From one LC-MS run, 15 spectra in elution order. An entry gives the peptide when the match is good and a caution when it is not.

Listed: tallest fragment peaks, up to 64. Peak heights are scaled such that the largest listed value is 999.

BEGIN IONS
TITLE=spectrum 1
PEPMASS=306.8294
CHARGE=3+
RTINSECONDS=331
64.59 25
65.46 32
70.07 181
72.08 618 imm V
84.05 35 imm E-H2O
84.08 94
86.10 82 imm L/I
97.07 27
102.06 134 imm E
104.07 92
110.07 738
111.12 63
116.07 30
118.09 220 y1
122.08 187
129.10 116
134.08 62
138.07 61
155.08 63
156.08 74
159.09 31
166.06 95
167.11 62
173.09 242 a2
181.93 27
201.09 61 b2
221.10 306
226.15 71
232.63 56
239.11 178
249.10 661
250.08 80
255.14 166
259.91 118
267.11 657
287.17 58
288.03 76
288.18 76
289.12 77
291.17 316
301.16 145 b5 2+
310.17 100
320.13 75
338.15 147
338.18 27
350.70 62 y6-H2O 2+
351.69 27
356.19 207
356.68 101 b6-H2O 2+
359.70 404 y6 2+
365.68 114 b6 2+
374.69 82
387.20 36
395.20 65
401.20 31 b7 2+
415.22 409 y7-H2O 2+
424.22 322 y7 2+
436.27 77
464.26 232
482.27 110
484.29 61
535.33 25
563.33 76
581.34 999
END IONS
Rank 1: AERMIEAV, 0.45

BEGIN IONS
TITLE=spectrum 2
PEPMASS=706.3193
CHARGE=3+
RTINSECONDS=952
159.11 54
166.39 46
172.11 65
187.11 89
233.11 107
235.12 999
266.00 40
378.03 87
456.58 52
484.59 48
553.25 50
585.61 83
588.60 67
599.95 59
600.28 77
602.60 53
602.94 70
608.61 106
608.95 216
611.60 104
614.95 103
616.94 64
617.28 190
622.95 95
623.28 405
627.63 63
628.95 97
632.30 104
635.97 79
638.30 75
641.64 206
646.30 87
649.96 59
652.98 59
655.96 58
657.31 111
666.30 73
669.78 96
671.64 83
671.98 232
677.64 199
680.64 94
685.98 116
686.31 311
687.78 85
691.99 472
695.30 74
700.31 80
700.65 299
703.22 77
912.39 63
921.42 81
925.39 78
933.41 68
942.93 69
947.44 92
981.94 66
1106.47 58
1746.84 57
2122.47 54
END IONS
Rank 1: not identified

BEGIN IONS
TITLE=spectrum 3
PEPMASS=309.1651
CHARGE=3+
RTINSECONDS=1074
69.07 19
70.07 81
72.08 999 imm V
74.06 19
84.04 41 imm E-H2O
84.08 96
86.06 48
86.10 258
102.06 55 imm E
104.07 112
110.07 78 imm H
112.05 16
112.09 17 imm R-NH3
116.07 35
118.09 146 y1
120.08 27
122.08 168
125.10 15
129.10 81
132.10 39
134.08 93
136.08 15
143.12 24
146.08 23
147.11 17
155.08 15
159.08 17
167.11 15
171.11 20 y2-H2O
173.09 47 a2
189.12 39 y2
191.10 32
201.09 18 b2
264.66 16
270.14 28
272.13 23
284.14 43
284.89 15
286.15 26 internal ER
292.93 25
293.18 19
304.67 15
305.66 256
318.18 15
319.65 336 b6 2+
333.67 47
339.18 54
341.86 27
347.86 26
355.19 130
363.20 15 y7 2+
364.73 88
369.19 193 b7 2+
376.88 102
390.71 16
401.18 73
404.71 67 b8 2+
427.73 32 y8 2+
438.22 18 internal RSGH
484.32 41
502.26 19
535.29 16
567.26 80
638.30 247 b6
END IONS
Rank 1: AERSGHVAV, 0.85
Mass error: -4.6 ppm | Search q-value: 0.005

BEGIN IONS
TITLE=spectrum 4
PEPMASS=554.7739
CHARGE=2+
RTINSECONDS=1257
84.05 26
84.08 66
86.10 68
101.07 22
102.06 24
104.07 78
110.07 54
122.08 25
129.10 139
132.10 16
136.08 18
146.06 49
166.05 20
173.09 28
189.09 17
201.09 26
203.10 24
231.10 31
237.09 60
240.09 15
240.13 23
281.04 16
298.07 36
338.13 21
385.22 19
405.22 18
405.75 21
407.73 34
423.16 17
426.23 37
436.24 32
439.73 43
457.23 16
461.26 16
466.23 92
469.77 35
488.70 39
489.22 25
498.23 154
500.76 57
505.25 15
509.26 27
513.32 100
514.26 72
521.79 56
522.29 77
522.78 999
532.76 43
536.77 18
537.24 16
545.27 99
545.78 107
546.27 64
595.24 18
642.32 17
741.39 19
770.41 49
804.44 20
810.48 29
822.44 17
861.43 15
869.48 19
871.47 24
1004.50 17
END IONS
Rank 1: no peptide assigned

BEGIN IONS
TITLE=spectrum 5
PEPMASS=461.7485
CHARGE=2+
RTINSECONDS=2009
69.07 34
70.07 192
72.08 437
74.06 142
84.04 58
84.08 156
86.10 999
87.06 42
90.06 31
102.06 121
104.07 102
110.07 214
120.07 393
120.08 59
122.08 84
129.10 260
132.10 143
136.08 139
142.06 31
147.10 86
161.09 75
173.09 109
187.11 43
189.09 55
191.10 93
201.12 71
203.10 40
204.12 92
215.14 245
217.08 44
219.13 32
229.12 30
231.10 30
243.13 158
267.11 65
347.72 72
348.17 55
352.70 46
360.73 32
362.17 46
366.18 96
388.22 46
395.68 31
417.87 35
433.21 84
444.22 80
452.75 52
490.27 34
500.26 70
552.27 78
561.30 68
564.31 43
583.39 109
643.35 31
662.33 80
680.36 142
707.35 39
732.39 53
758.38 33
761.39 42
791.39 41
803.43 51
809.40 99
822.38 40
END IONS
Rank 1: unassigned

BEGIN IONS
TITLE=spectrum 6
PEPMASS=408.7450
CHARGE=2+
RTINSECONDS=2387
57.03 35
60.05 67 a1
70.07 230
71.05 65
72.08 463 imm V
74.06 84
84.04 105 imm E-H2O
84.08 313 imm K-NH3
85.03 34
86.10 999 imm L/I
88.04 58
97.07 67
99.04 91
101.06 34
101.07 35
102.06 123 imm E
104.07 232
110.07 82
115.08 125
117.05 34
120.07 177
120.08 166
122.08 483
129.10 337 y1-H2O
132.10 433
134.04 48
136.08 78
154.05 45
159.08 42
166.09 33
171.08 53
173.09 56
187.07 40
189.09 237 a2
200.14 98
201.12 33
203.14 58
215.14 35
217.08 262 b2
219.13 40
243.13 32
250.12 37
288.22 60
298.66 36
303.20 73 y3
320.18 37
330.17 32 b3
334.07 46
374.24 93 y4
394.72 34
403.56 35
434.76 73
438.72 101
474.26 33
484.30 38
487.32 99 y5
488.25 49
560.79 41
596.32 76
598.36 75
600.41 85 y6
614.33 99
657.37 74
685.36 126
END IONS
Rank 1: SELLAGVK, 0.40; or SEIIAKGV, 0.05; or SEILNKL, 0.05; or SEILKNL, 0.05

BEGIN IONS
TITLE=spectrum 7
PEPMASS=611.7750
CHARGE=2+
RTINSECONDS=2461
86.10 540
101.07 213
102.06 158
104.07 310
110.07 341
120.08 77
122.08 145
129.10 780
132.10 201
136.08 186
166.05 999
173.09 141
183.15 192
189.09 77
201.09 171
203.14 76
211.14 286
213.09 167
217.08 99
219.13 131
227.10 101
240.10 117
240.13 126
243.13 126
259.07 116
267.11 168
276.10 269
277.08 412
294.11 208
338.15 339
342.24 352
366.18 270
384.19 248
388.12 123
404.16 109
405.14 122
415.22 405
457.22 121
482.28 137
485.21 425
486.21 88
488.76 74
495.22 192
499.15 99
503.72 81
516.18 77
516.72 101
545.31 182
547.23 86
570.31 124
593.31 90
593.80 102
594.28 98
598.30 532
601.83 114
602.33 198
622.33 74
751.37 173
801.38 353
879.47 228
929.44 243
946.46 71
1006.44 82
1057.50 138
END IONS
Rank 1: unidentified

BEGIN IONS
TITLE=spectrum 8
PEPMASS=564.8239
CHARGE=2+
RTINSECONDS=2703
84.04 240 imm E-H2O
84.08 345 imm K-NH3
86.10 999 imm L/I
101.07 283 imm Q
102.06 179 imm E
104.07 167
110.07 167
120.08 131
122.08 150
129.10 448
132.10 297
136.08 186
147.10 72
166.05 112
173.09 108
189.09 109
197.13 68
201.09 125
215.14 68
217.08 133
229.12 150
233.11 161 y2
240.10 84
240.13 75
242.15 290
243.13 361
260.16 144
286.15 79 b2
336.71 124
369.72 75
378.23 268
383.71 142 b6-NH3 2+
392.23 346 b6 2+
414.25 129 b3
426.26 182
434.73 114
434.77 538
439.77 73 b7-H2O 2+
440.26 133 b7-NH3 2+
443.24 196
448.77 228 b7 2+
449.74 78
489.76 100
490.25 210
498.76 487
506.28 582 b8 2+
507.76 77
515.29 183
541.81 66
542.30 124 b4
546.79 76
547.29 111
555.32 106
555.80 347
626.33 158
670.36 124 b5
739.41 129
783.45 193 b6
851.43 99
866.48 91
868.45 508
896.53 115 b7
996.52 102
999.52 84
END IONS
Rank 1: REKQQLLDV, 0.95
Mass error: +3.0 ppm | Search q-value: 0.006
Apparently also in the isolation window: KERPDLEQL (2+, m/z 564.31): 132.10 y1, 260.16 y2, 626.33 b5, 739.41 b6, 868.45 b7, 996.52 b8, 999.52 y8

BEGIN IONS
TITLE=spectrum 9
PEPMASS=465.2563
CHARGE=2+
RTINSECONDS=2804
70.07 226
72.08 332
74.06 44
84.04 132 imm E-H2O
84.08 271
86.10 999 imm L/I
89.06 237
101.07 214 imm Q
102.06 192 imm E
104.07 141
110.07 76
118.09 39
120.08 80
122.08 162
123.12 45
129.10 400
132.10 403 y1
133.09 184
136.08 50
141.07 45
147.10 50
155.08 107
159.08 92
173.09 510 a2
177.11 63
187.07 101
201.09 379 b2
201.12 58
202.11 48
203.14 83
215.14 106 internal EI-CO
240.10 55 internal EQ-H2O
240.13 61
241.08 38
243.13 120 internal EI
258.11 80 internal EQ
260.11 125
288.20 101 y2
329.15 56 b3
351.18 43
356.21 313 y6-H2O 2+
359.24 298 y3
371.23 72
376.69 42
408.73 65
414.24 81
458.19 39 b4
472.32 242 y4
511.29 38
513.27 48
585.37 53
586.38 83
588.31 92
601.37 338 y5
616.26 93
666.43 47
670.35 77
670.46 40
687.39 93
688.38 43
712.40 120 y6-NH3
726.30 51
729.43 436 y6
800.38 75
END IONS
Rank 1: AEQEIARL, 0.95
Mass error: +0.3 ppm | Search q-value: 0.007

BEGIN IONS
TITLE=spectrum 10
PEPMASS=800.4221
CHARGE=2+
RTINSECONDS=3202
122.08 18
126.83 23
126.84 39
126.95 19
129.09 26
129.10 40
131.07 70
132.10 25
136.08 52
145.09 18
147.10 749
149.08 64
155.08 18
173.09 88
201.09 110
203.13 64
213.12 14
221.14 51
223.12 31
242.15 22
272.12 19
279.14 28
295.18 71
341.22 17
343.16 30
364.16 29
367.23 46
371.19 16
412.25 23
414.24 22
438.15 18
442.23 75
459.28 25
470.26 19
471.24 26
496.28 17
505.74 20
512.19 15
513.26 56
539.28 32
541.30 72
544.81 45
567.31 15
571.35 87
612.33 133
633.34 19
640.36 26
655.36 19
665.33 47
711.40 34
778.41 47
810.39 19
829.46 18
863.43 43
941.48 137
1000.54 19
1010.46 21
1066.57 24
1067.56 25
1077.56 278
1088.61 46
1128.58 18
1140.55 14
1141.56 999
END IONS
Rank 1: no reliable match

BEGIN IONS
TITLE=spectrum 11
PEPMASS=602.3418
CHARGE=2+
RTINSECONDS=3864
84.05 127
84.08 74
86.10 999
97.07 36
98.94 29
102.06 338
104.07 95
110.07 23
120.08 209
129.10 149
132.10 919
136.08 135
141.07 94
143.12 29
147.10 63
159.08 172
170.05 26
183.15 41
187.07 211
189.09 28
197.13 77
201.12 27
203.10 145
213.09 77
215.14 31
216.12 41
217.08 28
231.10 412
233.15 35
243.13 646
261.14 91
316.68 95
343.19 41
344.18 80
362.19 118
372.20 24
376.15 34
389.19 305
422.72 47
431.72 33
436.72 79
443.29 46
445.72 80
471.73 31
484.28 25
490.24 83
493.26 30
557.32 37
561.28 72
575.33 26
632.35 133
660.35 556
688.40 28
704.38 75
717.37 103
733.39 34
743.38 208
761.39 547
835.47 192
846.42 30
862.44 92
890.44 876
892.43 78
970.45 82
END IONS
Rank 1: not identified

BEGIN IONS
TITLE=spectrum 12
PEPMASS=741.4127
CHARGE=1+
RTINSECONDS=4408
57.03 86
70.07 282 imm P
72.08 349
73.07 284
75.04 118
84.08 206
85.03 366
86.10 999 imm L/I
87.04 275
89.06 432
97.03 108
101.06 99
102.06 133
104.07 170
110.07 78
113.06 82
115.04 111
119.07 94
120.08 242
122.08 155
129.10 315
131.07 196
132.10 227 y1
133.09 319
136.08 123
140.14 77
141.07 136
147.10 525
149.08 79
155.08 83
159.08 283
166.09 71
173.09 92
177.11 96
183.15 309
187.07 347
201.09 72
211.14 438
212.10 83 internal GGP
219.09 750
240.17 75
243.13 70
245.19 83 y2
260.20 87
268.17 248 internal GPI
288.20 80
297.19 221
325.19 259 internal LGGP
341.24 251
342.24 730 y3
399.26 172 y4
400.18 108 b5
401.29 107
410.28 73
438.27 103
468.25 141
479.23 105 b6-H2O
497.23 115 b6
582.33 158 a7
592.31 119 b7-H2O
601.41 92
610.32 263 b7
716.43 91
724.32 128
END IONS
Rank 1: GDLGGPII, 0.90
Mass error: -1.9 ppm | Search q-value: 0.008

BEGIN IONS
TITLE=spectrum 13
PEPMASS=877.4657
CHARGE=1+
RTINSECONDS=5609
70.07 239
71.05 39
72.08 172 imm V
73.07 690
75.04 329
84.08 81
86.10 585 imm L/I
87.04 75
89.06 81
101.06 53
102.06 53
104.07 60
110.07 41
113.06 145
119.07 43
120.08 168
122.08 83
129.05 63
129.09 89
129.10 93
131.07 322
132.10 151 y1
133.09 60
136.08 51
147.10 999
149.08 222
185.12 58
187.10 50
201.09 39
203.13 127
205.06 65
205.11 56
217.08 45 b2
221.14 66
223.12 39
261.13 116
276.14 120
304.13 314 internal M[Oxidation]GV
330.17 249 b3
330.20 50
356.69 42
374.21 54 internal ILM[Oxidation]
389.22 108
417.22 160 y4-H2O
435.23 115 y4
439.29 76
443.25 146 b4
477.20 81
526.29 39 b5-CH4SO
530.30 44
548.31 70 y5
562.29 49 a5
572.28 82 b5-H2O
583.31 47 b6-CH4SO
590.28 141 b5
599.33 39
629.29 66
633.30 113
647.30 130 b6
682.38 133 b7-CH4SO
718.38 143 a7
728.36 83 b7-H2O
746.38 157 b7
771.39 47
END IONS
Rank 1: TDILM[Oxidation]GVL, 0.90
Mass error: -4.8 ppm | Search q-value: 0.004

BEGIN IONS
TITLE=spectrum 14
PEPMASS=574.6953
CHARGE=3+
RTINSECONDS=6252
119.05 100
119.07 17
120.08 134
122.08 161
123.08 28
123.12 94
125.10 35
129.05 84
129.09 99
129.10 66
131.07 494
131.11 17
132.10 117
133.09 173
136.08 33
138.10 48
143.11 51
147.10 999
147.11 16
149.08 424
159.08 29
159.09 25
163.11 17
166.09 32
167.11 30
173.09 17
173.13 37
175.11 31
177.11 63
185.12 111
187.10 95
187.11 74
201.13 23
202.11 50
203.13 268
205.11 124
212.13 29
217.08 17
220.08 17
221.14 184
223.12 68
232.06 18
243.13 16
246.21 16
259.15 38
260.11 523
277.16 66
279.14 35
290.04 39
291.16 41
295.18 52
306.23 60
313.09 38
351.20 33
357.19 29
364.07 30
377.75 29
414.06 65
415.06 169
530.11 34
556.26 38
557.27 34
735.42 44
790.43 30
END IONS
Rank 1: not identified

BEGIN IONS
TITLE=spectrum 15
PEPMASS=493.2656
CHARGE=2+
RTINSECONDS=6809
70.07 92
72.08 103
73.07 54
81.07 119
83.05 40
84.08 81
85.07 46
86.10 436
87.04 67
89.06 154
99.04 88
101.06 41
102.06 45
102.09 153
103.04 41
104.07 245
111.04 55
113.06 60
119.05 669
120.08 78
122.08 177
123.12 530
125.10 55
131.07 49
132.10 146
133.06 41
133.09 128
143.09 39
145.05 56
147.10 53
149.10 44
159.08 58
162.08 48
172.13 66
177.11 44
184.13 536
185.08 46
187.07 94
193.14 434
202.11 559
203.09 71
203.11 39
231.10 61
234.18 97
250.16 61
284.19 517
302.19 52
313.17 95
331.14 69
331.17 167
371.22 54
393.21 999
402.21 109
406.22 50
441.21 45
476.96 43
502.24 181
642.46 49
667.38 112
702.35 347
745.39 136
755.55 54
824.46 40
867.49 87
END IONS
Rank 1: unassigned

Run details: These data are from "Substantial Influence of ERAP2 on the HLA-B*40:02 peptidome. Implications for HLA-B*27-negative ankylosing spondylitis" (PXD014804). The sample material stems from Homo sapiens. Experimental condition: strain: HMy2.C1R transfected with HLA-B*40:02; material: B lymphoblastoid cells; extract: HLA class I-bound peptides (W6/32 immunoaffinity, acid elution). These are peptides measured without any protease digest. Acquired on Q Exactive with HCD.